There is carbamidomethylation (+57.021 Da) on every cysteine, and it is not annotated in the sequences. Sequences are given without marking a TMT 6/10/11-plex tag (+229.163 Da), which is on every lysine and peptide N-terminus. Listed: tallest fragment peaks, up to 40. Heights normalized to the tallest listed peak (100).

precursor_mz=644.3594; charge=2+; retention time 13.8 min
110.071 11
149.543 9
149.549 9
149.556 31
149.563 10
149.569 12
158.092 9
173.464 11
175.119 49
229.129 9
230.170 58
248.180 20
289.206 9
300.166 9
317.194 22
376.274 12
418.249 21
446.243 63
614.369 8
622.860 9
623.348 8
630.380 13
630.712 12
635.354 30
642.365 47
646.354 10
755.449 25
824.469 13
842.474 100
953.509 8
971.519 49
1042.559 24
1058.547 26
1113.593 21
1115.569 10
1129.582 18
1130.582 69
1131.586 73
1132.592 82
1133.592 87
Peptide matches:
- SEPVLSEAAR [confident, 99%]
Elemental formula: C52[13C]4H95N14[15N]O19 | Calculated monoisotopic mass: 1286.7033 Da | Bonds covered: 7 of 9 | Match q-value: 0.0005 | Protein match: 37S ribosomal protein S35, mitochondrial (CTHT_0011390, G0S0V6) | Location: 129-138 | Taxon: Chaetomium thermophilum | Measured neutral mass: 1286.704 Da
Marked peaks: 158.09 y1-NH3, 175.12 y1, 229.13 y2-NH3, 230.17 tag ion, 289.21 a1, 300.17 y3-NH3, 317.19 y3, 418.25 a2, 446.24 b2, 614.37 a4, 635.35 prec-H2O^2+, 642.37 b4, 646.35 y6, 755.45 b5, 824.47 b6-H2O, 842.47 b6, 953.51 b7-H2O, 971.52 b7, 1042.56 b8, 1113.59 b9

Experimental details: The sample was obtained from Thermochaetoides thermophila. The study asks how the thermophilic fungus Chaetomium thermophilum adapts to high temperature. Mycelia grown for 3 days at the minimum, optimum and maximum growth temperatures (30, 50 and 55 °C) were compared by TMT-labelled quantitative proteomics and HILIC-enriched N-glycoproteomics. Sample conditions: strain: CGMCC 3.17990; material: mycelium; medium: CCM medium; time: 3 days growth; temperature: 30, 50 and 55 °C mixed in one TMT set; fraction: 5. Proteins were proteolysed with trypsin. The instrument was Q Exactive Plus, and the fragmentation method was HCD.